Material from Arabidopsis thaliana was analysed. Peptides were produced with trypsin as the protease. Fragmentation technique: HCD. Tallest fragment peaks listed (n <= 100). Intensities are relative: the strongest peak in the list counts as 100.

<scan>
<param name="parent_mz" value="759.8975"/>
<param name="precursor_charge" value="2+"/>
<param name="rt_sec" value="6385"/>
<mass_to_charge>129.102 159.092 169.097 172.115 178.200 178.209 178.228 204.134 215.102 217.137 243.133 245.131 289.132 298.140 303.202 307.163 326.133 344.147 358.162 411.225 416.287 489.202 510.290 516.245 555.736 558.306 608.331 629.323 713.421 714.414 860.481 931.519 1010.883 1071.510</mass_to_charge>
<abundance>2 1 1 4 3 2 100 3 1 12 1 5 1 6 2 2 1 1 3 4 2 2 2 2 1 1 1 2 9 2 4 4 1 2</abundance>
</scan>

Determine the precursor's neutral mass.
The m/z less the proton mass (1.00728), all multiplied by 2, is 1517.780 Da.

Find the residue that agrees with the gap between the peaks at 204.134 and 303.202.
The step is 99.068; valine (V) has residue mass 99.068 and matches it.

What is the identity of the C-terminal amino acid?
Lysine [K].

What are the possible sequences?
MLEDVAFPAEIVGK [99%]

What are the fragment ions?
* 217.14 = a2
* 713.42 = y7
* 298.14 = int(PAE)
* 245.13 = b2
* 411.23 = int(PAEI)
* 931.52 = y9
* 860.48 = y8
* 358.16 = int(LED)
* 204.13 = y2
* 303.20 = y3
* 489.20 = b4
* 510.29 = int(PAEIV)
* 129.10 = y1-H2O
* 629.32 = y12-NH3++
* 416.29 = y4
* 344.15 = int(EDV)
* 326.13 = int(EDV-H2O)

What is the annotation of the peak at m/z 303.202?
m/z 303.202 is assigned as y3, that is, the last 3 residues (VGK), charge 1+.

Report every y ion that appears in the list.
y2, y3, y4, y7, y8 and y9.